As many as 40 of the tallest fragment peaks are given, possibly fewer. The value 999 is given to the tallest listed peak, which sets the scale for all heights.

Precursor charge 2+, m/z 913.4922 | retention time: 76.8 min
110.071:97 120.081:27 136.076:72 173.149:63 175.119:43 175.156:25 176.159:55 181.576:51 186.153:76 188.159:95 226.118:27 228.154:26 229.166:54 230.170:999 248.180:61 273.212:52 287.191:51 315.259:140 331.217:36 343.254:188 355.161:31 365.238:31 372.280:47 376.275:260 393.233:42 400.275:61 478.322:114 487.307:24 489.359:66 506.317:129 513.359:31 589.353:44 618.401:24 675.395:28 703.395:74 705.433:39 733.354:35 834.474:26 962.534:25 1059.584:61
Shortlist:
1) [+229.1629]-LYM[+15.9949]NPGAESELK[+229.1629], probability 99%
PTMs: a TMT 6/10/11-plex tag on the N-terminus, oxidation on M3 and a TMT 6/10/11-plex tag on K12 | Mass error: +0.1 ppm | Share of listed intensity explained: 68% | Backbone bonds with an ion: 9 of 11 | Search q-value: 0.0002 | From protein: Intermembrane lipid transfer protein VPS13C (Vps13c, Q8BX70) | Taxon: Mus musculus
Peaks accounted for:
immonium Y	136.076
int(PGA)	226.118
tag ion	230.170
a1	315.259
b1	343.254
int(PGAE)	355.161
y1	376.275
a2	478.322
y2	489.359
b2	506.317
b3-CH4SO	589.353
y3	618.401
b4-CH4SO	703.395
y4	705.433
y5	834.474
y7	962.534
y8	1059.584

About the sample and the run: Species: Mus musculus. The sample: strain: C57BL/6J background; material: hippocampus; time: postnatal day 20; extract: total proteome (phospho-enrichment flow-through), high-pH reversed-phase fraction; tmt mix: 5 control and 5 Ndr1/2 double knockout hippocampi; fraction: high-pH fraction 4. Enzyme used for proteolysis: trypsin. The measurements used Orbitrap Eclipse as the mass spectrometer and HCD for fragmentation.